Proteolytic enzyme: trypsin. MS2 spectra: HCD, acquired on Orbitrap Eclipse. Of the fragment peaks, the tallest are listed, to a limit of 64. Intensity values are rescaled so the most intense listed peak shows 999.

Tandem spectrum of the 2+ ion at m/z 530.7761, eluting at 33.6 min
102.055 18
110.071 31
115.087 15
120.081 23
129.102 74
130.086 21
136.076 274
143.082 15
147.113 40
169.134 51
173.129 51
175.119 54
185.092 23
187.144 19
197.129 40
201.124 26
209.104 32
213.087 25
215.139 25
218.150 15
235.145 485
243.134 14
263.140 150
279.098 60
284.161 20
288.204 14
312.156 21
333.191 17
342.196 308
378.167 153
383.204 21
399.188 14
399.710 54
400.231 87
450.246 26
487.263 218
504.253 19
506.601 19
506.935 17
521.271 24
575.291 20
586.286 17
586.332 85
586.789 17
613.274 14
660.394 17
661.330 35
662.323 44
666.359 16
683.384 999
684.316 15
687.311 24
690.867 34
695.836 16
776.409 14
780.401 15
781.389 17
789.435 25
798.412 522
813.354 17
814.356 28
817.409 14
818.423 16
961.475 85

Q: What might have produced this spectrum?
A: VYDPVSPQR
Estimated confidence: firm

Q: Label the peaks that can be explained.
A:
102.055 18 n/a
110.071 31 n/a
115.087 15 n/a
120.081 23 n/a
129.102 74 n/a
130.086 21 n/a
136.076 274 imm Y
143.082 15 n/a
147.113 40 n/a
169.134 51 internal-PV-CO
173.129 51 n/a
175.119 54 y1
185.092 23 internal-SP
187.144 19 n/a
197.129 40 internal-PV
201.124 26 n/a
209.104 32 n/a
213.087 25 internal-DP
215.139 25 n/a
218.150 15 n/a
235.145 485 a2
243.134 14 n/a
263.140 150 b2
279.098 60 internal-YD
284.161 20 internal-PVS
288.204 14 n/a
312.156 21 internal-DPV
333.191 17 y6-H2O++
342.196 308 y6++
378.167 153 b3
383.204 21 y3-NH3
399.188 14 internal-DPVS
399.710 54 y7++
400.231 87 y3
450.246 26 n/a
487.263 218 y4
504.253 19 n/a
506.601 19 n/a
506.935 17 n/a
521.271 24 n/a
575.291 20 n/a
586.286 17 n/a
586.332 85 y5
586.789 17 n/a
613.274 14 n/a
660.394 17 n/a
661.330 35 n/a
662.323 44 n/a
666.359 16 y6-NH3
683.384 999 y6
684.316 15 n/a
687.311 24 n/a
690.867 34 n/a
695.836 16 n/a
776.409 14 n/a
780.401 15 y7-H2O
781.389 17 y7-NH3
789.435 25 n/a
798.412 522 y7
813.354 17 n/a
814.356 28 n/a
817.409 14 n/a
818.423 16 n/a
961.475 85 y8
Further peaks fit a co-eluting peptide: HQAFEAELSANQSR, 3+, precursor 529.92. Ions: y4 504.25, y5 575.29, b5 613.27, y6 662.32, b6 684.32, b7 813.35